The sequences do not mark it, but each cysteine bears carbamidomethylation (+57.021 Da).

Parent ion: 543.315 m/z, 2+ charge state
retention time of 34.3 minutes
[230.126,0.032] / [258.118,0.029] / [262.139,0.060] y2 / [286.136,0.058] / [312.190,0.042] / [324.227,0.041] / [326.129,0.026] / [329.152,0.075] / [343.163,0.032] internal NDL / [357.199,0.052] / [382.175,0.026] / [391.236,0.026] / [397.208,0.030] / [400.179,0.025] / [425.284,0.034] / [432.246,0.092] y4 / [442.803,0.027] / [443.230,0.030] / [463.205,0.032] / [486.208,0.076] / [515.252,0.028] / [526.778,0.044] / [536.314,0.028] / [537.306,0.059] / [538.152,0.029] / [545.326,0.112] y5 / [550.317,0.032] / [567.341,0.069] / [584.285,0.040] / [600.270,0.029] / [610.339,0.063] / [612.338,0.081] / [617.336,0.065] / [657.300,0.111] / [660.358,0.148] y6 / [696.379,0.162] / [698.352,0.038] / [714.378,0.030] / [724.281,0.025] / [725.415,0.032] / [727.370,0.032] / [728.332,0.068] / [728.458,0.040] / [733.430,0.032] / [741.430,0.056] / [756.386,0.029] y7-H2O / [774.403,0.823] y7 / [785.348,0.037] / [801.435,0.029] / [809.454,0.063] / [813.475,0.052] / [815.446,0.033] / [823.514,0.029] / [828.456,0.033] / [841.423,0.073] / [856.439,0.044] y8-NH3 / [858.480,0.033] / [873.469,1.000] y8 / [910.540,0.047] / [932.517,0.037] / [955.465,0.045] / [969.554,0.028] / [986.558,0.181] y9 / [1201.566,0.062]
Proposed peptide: VLVNDLGLDK
Match probability: 99%
Modified residues: none
Molecular formula: C48H84N12O16
Calculated monoisotopic mass: 1084.6128 Da
Intensity explained: 51%
Bonds covered: 7 of 9
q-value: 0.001
Cleavage: one end was not made by the enzyme
Order not fixed by the main ion series: G7-L8, D9-K10

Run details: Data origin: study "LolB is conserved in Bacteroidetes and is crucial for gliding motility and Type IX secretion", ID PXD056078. Source species: Flavobacterium johnsoniae. Protease for the digest: trypsin. The instrument was timsTOF Pro.